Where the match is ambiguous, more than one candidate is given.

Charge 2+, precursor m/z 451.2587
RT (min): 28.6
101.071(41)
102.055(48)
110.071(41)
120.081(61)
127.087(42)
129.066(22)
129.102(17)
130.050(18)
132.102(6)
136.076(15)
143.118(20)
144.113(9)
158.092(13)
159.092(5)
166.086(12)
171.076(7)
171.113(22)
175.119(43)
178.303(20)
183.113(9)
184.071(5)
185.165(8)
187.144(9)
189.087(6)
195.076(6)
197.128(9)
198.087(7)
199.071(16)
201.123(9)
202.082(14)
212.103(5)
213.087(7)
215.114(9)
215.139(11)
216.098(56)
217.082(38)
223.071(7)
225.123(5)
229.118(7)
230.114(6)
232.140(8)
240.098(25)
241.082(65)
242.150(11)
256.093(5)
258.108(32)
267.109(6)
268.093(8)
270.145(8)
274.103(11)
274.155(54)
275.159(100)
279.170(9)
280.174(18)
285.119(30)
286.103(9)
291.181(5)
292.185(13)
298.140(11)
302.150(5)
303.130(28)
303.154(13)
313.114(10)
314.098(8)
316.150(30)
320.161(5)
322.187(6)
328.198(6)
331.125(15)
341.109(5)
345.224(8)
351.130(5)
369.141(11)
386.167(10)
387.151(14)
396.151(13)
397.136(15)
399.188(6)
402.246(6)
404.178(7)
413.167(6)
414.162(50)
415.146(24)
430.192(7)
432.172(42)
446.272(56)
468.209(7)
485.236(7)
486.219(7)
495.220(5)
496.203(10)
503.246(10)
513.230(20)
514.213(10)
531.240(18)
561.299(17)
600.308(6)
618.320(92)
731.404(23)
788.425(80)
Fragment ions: {"y1 +R": 175.119, "y2 +G": 232.140, "y3 +L": 345.224, "y4 +T": 446.272, "y5 +D": 561.299, "y6 +G": 618.320, "y7 +L": 731.404, "y8 +G": 788.425, "b2 +LG": 171.113, "y1-NH3": 158.092, "y2-NH3": 215.114, "y3-NH3": 328.198, "y6-H2O": 600.308, "a2": 143.118, "int. GDT-H2O": 256.093, "int. GDT": 274.103}
Ranked matches:
1. LGLGDTLGR	0.99
Modifications: none
Formula: C38H68N12O13
Observed mass: 900.503 Da

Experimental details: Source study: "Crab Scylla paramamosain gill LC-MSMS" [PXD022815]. This one is from Scylla paramamosain. The enzyme used for digestion was trypsin. MS2 spectra: HCD, acquired on Orbitrap Fusion Lumos.